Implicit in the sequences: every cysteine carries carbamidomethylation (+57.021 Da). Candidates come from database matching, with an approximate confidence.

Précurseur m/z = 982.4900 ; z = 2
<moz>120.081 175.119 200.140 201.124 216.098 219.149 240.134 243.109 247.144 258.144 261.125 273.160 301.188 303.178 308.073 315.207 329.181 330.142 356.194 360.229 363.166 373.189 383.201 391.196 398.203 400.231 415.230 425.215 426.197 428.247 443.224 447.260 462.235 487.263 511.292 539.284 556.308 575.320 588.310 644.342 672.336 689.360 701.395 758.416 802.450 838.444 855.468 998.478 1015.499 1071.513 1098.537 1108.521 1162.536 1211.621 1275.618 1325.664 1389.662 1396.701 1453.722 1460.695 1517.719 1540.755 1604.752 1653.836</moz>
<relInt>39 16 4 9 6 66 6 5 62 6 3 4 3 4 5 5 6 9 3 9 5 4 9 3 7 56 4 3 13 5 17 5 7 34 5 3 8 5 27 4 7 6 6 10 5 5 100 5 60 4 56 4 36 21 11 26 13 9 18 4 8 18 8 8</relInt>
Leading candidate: FVLSGANIM(ox)CPGLTSPGAR
Confidence: 0.99
Other contenders: -
Modified residues: oxidation on M9 | Chemical formula: C84H138N24O26S2 | Theoretical neutral mass: 1962.9656 Da | Cleavages seen: 16 of 18 | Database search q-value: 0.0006 | Measured neutral mass: 1962.965 Da
Peaks accounted for: 855.468 y9, 219.149 a2, 247.144 b2, 1015.499 y10, 1098.537 y11-CH4SO, 400.231 y4, 120.081 imm. F, 1162.536 y11, 487.263 y5, 588.310 y6, 1325.664 y13-CH4SO, 1211.621 y12-CH4SO, 1540.755 y16-CH4SO, 1453.722 y15-CH4SO, 175.119 y1, 1389.662 y13, 1275.618 y12, 758.416 y8, 201.124 int LS, 330.142 int SGAN, 360.229 b3, 383.201 y4-NH3, 1396.701 y14-CH4SO, 1604.752 y16, 1653.836 y17-CH4SO, 1517.719 y15, 672.336 b7-NH3, 701.395 y7, 216.098 int SGA, 329.181 int LSGA, 258.144 int LSG, 240.134 int LSG-H2O, 689.360 b7, 308.073 int M(ox)C, 243.109 int GAN, 575.320 b6, 447.260 b4, 802.450 b8, 838.444 y9-NH3, 998.478 y10-NH3, 303.178 y3, 1460.695 y14, 356.194 int GANI, 261.125 int IM(ox)

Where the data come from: The study covers Spodoptera frugiperda and Trichoplusia ni. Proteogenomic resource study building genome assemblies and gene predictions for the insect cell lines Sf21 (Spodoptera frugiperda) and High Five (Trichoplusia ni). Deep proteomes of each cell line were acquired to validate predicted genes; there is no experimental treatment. Experimental condition: strain: Sf21; material: cells; extract: tryptic peptides, high pH reversed-phase prefractionated; method: MaxQuant Andromeda peak list, HCD FTMS. Proteins were subjected to digestion with trypsin. Where isotope peaks gave a fragment's charge, it was converted to its singly charged m/z.